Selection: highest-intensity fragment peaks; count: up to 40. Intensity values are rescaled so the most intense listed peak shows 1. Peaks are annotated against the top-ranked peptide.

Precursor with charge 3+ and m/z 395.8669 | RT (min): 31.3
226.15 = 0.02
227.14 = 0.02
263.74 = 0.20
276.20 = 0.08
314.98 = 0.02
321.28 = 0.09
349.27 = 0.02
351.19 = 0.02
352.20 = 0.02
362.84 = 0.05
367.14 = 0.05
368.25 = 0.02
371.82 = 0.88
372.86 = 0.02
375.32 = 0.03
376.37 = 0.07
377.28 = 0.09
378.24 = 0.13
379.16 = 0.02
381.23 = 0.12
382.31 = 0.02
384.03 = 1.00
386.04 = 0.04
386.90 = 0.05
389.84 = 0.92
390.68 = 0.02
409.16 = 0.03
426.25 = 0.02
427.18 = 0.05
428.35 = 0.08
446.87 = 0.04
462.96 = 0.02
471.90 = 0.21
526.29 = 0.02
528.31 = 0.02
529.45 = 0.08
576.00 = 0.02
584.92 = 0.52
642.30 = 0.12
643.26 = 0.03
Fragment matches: 276.20 y2, 526.29 y4, 263.74 y4^2, 321.28 y5^2, 371.82 y6^2, 428.35 y7^2, 471.90 y8^2, 529.45 y9^2, 226.15 b2-18, 426.25 b4-18, 427.18 b4-17, 642.30 b6-18, 389.84 p-18^3, 643.26 b6-18+i
ID: QDSITDHLTR - confident
Modifications: none | Molecular formula: C48H80N16O19 | Calculated mass: 1184.5786 Da | Matched intensity: 53% | Order not fixed by the main ion series: H7-L8, T9-R10

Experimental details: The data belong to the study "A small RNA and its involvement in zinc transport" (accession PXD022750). In terms of species, the sample is from Haloferax volcanii. Recorded for this sample: strain: H66; genotype: wild type; material: cells; extract: cytosolic fraction; medium: Hv-Ca medium with uracil; time: exponential phase (OD650 0.6-0.74). Digestion was done with trypsin. Setup: LTQ Orbitrap Velos, CID. The fragment scans are low resolution (about ±0.5 m/z).